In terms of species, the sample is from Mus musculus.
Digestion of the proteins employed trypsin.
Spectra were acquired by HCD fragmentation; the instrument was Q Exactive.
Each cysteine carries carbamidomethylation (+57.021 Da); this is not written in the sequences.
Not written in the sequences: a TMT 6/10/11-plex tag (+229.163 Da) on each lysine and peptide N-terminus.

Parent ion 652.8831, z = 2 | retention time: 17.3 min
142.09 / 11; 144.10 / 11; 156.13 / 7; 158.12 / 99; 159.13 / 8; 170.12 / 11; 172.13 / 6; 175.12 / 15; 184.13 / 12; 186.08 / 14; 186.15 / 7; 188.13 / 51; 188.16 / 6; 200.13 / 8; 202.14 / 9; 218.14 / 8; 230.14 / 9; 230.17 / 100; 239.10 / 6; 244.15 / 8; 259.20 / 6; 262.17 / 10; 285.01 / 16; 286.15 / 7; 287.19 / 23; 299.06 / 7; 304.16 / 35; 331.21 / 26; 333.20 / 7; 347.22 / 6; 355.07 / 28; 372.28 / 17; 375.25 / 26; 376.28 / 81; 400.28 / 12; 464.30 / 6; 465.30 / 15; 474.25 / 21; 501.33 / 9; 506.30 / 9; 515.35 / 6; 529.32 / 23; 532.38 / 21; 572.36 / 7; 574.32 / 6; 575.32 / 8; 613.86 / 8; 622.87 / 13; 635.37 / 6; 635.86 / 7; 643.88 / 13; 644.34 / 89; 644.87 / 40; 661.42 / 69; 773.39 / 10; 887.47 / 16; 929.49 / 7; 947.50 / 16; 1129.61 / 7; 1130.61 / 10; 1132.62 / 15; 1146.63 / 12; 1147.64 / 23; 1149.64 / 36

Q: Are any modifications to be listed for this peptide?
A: No.

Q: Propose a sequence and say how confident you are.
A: GLEDERK [almost certain]

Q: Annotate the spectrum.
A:
ion	m/z
y1	376.28
y2	532.38
y3	661.42
b1	287.19
b2	400.28
b3	529.32
b4	644.34
b5	773.39
b6	929.49
y2-NH3	515.35
a1	259.20
a2	372.28
a3	501.33
precursor-H2O 2+	643.88
intact tag	230.17

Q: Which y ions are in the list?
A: y1, y2 and y3.

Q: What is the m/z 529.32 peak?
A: What appears at m/z 529.32 is b3, namely the first 3 residues (GLE), charge 1+.

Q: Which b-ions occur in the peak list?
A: b1, b2, b3, b4, b5 and b6.

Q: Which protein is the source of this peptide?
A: Cytochrome b-c1 complex subunit 6, mitochondrial (Uqcrh, P99028), residues 2 to 8.